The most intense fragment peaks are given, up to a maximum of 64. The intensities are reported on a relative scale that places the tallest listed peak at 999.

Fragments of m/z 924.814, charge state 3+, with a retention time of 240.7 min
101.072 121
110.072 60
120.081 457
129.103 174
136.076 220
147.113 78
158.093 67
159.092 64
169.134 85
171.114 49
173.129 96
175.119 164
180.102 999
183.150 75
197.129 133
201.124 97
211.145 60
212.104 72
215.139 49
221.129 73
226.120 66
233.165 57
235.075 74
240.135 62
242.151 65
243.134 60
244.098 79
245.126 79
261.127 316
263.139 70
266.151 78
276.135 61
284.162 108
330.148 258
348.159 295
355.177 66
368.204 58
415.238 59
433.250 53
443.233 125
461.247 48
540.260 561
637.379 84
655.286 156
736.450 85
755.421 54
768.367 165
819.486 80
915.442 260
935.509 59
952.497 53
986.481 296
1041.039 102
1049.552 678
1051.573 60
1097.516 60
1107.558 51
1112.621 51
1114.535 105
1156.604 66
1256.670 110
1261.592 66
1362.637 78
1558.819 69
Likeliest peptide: IM[+15.9949]SIVDPNRLGVVTFQAFIDFMSR
Assignment confidence: firm, 99%
Theoretical neutral mass: 2771.4139 Da; Share of listed intensity explained: 64%; Species: Homo sapiens; Order taken from the database: I1-M2, V5-D6, P7-V13, F21-S23
Fragment assignments: 175.119 [y_1] | 540.260 [y_4] | 655.286 [y_5] | 768.367 [y_6] | 915.442 [y_7] | 986.481 [y_8] | 1114.535 [y_9] | 1261.592 [y_10] | 1362.637 [y_11] | 1049.552 [y_18²⁺] | 1156.604 [y_20²⁺] | 1256.670 [y_22²⁺] | 261.127 [b_2] | 348.159 [b_3] | 461.247 [b_4] | 158.093 [y_1-NH3] | 245.126 [y_2-NH3] | 1097.516 [y_9-NH3] | 1041.039 [y_18-NH3²⁺] | 197.129 [b_2-CH4SO] | 284.162 [b_3-CH4SO] | 330.148 [b_3-H2O] | 443.233 [b_4-H2O] | 433.250 [a_4] | 171.114 [int. LG] | 173.129 [int. SI-CO] | 201.124 [int. SI] | 212.104 [int. PN] | 235.075 [int. M[+15.9949]S] | 276.135 [int. FQ] | 368.204 [int. PNR] | 637.379 [int. PNRLGV] | 101.072 [imm. Q] | 120.081 [imm. F]

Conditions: Organism of origin: Homo sapiens. Digest: trypsin. The fragmentation method was HCD.